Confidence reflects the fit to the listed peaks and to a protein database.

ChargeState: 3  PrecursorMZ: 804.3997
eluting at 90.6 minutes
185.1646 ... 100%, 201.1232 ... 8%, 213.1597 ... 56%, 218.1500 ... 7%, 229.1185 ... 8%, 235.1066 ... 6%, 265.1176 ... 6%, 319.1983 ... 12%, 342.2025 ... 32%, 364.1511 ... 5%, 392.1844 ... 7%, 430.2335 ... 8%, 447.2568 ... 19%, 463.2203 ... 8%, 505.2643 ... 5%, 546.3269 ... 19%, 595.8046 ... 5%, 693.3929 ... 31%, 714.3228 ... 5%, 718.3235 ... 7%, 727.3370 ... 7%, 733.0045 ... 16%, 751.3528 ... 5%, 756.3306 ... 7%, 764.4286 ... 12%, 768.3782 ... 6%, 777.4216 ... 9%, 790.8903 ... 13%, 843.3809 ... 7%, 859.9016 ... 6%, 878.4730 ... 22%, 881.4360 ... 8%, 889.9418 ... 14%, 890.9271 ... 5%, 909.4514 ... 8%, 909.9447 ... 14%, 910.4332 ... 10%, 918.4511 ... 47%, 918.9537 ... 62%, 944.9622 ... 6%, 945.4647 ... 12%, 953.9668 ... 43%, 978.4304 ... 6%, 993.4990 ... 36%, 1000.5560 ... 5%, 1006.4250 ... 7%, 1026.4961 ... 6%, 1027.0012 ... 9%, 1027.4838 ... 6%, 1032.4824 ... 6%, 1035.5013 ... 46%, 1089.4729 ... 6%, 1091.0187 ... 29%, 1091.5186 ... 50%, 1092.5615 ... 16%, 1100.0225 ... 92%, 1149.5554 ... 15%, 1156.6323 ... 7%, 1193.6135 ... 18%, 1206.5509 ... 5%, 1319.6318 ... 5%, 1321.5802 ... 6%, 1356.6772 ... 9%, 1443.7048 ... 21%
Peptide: IVEYAGPTHSYTVDNAFVQTAK, high, 99%
Modifications: none
Calculated mass: 2410.1805 Da
Bond coverage: 19 of 21
Order taken from the database: P7-T8, A21-K22
Assignments:
185.1646  a2+
1100.0225  y20++
918.9537  y17++ isotope
213.1597  b2+
1091.5186  y20-NH3++
918.4511  y17++
1035.5013  y19++
953.9668  y18++
993.4990  y9+
342.2025  b3+
693.3929  y6+
1091.0187  y20-H2O++
878.4730  y8+
1443.7048  y13+
447.2568  y4+
546.3269  y5+
1193.6135  y11+
1092.5615  y10+
1149.5554  y21++
889.9418  y16++
909.9447  y17-NH3++
790.8903  y14++
764.4286  y7+
945.4647  y18-NH3++
319.1983  y3+
1356.6772  y12+
1027.0012  y19-H2O++ isotope
463.2203  internal-VEYA
430.2335  y4-NH3+
909.4514  y17-H2O++
229.1185  internal-VE
201.1232  y2-NH3+
218.1500  y2+
392.1844  internal-VEY
944.9622  y18-H2O++
1026.4961  y19-H2O++
265.1176  internal-YT
859.9016  b16++
235.1066  internal-YA
505.2643  b4+
1319.6318  b12+
364.1511  internal-EYA

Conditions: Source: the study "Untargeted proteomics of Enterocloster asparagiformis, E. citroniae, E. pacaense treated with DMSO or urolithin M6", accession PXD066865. Digestion of the proteins employed trypsin. Acquisition instrument: Orbitrap Fusion.